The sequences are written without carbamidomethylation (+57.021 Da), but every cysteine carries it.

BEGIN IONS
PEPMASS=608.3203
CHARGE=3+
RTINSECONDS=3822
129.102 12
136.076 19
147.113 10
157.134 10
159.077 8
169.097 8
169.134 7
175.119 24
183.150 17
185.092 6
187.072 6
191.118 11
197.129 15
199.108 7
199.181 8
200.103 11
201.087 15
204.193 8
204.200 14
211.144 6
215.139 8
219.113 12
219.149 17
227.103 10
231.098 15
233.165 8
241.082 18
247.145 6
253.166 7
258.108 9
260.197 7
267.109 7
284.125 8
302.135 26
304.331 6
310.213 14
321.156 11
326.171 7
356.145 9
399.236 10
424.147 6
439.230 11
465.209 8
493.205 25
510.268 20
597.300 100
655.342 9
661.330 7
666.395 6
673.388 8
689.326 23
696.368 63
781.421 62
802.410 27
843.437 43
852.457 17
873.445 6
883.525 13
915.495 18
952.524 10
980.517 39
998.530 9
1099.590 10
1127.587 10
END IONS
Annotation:
y1	175.12
y3	439.23
y4	510.27
y5	597.30
y6	696.37
y7	843.44
b3	399.24
b6	666.40
b7	781.42
b8	852.46
b9	980.52
b10	1127.59
y2-NH3	321.16
b2-NH3	253.17
b3-H2O(2+)	191.12
a9	952.52
a10	1099.59
SA internal	159.08
PL-CO internal	183.15
DA internal	187.07
EP-CO internal	199.11
AQ internal	200.10
PL internal	211.14
FV-CO internal	219.15
EP internal	227.10
FV internal	247.15
Y immonium	136.08
Top candidate: LREPLGDAQFVSATYR [0.99]
Chemical formula: C81H127N23O25; Monoisotopic mass: 1821.9373 Da; Precursor mass error: +0.9 ppm; Matched intensity: 57%; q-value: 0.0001; Observed mass: 1821.939 Da; Order taken from the database: L1-E3, P4-G6, T14-Y15

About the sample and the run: The digestion used trypsin. What were the spectra measured on? Q Exactive.